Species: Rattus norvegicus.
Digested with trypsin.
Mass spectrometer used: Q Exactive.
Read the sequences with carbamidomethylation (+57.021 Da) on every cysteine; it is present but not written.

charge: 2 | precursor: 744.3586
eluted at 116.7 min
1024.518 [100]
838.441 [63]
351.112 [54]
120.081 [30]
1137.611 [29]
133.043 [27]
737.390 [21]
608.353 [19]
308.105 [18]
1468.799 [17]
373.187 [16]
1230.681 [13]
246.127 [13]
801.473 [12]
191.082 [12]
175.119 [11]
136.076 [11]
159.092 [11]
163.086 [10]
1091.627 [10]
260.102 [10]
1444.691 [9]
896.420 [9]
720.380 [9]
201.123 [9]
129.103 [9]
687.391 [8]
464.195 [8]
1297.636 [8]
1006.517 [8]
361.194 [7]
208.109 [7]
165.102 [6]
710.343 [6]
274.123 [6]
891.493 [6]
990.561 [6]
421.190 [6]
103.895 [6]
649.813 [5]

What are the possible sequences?
1. (carb)-FCIWTESAFRK (0.85)

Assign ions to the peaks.
1024.518 (y8+), 838.441 (y7+), 351.112 (b2+), 120.081 (immonium F), 1137.611 (y9+), 133.043 (immonium C(cam)), 737.390 (y6+), 608.353 (y5+), 246.127 (int(CI-CO)), 191.082 (b1+), 159.092 (immonium W), 163.086 (a1+), 129.103 (y1-H2O+), 464.195 (b3+), 1297.636 (y10+), 1006.517 (y8-H2O+), 274.123 (int(CI))